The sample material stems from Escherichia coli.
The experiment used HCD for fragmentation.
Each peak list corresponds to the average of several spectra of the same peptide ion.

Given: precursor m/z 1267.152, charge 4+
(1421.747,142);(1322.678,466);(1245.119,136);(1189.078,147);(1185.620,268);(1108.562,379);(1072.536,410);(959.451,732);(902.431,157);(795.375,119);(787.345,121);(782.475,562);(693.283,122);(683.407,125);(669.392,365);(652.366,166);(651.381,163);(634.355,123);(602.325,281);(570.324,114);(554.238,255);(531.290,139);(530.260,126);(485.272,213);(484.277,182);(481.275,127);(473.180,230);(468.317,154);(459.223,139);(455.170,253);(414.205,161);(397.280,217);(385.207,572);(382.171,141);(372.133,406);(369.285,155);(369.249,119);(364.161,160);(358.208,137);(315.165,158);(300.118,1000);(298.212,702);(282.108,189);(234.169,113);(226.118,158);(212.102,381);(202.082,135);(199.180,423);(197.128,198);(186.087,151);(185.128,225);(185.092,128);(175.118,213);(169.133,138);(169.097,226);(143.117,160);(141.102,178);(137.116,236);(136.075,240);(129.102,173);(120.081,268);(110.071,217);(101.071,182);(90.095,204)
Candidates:
1. IIAVASNIPSDIVPNC(cam)TVVDLSGQILC(cam)PGFIDQHVHLIGGGGEAGPTTR - good
Explained intensity: 69% | Bonds covered: 16 of 48 | Species: Escherichia coli | Order not shown by the fragments: I1-A3, S6-N7, P9-I25, L26-C27, P28-H34, G40-E43, G45-T48
Matched peaks:
- imm(Q), 101.071
- imm(H), 110.071
- imm(F), 120.081
- int VP-CO, 169.133
- y(1), 175.118
- int PS, 185.092
- int IA, 185.128
- int GQ, 186.087
- int VP, 197.128
- a(2), 199.180
- int SN, 202.082
- int PN, 212.102
- int AGP, 226.118
- int PSD-H2O, 282.108
- b(3), 298.212
- int PSD, 300.118
- int SNI, 315.165
- a(4), 369.285
- int PNC(cam), 372.133
- b(4), 397.280
- y(9)-H2O(2+), 414.205
- b(5), 468.317
- int PNC(cam)T, 473.180
- int PGFID, 530.260
- y(5), 531.290
- y(6), 602.325
- b(7)-H2O, 651.381
- b(7)-NH3, 652.366
- b(7), 669.392
- b(8), 782.475
- y(10), 902.431
- y(11), 959.451
- y(12), 1072.536
- y(22)(2+), 1108.562
- y(13), 1185.620
- y(24)(2+), 1245.119
- y(14), 1322.678
- y(15), 1421.747